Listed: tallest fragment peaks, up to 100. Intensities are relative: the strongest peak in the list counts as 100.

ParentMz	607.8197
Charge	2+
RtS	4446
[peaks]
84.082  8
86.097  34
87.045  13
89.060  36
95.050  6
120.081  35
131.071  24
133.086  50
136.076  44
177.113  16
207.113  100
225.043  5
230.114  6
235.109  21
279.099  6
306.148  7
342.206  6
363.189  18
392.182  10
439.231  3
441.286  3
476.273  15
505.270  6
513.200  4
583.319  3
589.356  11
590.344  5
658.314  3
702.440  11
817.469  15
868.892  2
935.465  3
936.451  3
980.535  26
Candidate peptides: {"SFYDIIISEK": "99%"}
Modifications: none | Elemental formula: C57H87N11O18 | Error: +1.5 ppm | Share of listed intensity explained: 66% | Backbone bonds with an ion: 6 of 9 | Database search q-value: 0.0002 | Observed mass: 1213.625 Da | Order not fixed by the main ion series: S1-F2, S8-K10
Assignments:
- y3+ +SEK, 363.189
- y4+ +I, 476.273
- y5+ +I, 589.356
- y6+ +I, 702.440
- y7+ +D, 817.469
- y8+ +Y, 980.535
- b2+ +SF, 235.109
- b4+ +YD, 513.200
- a2+, 207.113
- internal YD, 279.099
- internal DII, 342.206
- internal YDI, 392.182
- internal YDII, 505.270
- imm(K-NH3), 84.082
- imm(L/I), 86.097
- imm(F), 120.081
- imm(Y), 136.076

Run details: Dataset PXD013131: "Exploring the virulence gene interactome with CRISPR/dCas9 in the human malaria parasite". Sampled organism(s): Plasmodium falciparum 3D7. Peptides were generated by digestion with trypsin. The peptide ions were fragmented by HCD; the mass spectrometer was Q Exactive HF-X.